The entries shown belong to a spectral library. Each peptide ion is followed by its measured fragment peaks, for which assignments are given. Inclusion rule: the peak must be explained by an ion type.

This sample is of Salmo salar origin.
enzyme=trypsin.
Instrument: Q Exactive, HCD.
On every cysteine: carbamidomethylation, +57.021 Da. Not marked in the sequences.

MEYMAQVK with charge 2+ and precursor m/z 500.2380
m_z: 129.102, height: 1.000, ion: y1-H2O
m_z: 104.053, height: 0.506, ion: imm. M
m_z: 233.095, height: 0.420, ion: a2
m_z: 136.076, height: 0.359, ion: imm. Y
m_z: 147.113, height: 0.328, ion: y1
m_z: 130.086, height: 0.222, ion: y1-NH3
m_z: 739.379, height: 0.220, ion: y6
m_z: 261.090, height: 0.187, ion: b2
m_z: 445.276, height: 0.178, ion: y4
m_z: 576.317, height: 0.136, ion: y5
m_z: 246.181, height: 0.107, ion: y2
m_z: 101.071, height: 0.106, ion: imm. Q
m_z: 331.143, height: 0.083, ion: int(MAQ)
m_z: 868.418, height: 0.071, ion: y7
m_z: 494.204, height: 0.069, ion: int(YMAQ)
m_z: 424.152, height: 0.059, ion: b3
m_z: 406.143, height: 0.056, ion: b3-H2O
m_z: 102.055, height: 0.052, ion: imm. E
m_z: 374.241, height: 0.050, ion: y3
Conf.: 99%